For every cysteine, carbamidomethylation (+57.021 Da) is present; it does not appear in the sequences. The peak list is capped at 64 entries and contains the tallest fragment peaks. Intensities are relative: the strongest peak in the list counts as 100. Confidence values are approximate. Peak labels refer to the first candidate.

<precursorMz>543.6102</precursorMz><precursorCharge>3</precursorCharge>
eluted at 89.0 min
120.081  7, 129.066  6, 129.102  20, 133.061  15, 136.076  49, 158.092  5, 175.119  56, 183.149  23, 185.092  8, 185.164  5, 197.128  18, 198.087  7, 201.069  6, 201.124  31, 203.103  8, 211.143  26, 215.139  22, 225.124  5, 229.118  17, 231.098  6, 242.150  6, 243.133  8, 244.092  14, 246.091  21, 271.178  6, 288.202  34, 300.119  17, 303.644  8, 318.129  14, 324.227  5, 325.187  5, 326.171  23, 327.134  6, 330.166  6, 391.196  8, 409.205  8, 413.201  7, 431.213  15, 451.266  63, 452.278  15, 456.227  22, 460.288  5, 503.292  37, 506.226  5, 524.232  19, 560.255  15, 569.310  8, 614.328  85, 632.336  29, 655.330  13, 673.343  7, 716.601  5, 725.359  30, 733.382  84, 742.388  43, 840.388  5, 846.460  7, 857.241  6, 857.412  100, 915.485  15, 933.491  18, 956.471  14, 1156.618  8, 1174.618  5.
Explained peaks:
mz,ion
175.119,y1 +R
288.202,y2 +I
451.266,y3 +Y
614.328,y4 +Y
742.388,y5 +Q
857.412,y6 +D
243.133,b2 +EL
560.255,b5 +TTD
673.343,b6 +L
158.092,y1-NH3
271.178,y2-NH3
725.359,y5-NH3
840.388,y6-NH3
225.124,b2-H2O
326.171,b3-H2O
655.330,b6-H2O
215.139,a2
185.092,int TT-H2O
201.124,int DL-CO
203.103,int TT
229.118,int DL
244.092,int DQ
300.119,int TTD-H2O
318.129,int TTD
327.134,int YY
330.166,int TDL
431.213,int LTTD
506.226,int VDQY
136.076,immonium Y
Top hit: ELTTDLVDQYYIR
Conf.: 99%
Precursor error: -0.4 ppm | Matched intensity: 58% | Protein's organism: Streptococcus mutans
Likely interfering peptide: MNPLIQSLTESQLR (3+, m/z 543.96): b2 246.091, b4 456.227, y4 503.292, b5 569.310, y5 632.336, y6 733.382

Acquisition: Sampled organism(s): Streptococcus mutans serotype C. The sample: material: cytoplasmic membrane; medium: Terleckyj defined medium; genotype: sfp deletion. The peptides result from digestion with trypsin. Spectrometer: Q Exactive HF.